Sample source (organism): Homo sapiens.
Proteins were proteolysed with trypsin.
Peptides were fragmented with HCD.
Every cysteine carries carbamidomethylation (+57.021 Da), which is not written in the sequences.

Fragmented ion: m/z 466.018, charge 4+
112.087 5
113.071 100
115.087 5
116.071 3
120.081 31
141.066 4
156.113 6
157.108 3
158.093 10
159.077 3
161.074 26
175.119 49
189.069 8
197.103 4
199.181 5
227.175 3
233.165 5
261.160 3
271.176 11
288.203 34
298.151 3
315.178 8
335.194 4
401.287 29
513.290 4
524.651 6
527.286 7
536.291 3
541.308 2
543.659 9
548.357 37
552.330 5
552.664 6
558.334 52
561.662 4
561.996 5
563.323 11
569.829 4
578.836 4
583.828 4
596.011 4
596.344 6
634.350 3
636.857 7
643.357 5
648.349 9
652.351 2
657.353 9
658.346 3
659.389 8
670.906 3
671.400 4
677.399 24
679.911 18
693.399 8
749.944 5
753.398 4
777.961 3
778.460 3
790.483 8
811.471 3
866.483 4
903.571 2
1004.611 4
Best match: GMTGRPTRTLIEFLLR - 99%
PTMs: none
Formula: C82H141N25O22S
Bonds covered: 11 of 15
Organism: Homo sapiens
Residues whose order the peaks leave open: G1-M2, G4-R5, P6-R8
Fragment matches: y14^3+ at 558.334, y1 at 175.119, y4 at 548.357, y2 at 288.203, imm F at 120.081, y3 at 401.287, a2 at 161.074, y5 at 677.399, y11^2+ at 679.911, y2-NH3 at 271.176, y1-NH3 at 158.093, b12^2+ at 657.353, b12-H2O^2+ at 648.349, y6 at 790.483, y5-H2O at 659.389, b2 at 189.069, int. TGR at 315.178, b10-H2O^2+ at 527.286, y13^3+ at 524.651, int. LI-CO at 199.181, int. FL-CO at 233.165, imm R-NH3 at 112.087, y11-NH3^2+ at 671.400, int. TG-H2O at 141.066, b11-H2O^2+ at 583.828, y8 at 1004.611, int. TG at 159.077, y11-H2O^2+ at 670.906, int. FL at 261.160, b10^2+ at 536.291, int. LI at 227.175, y13-NH3^2+ M+1 at 778.460, y1-H2O at 157.108, y13-NH3^2+ at 777.961, y7 at 903.571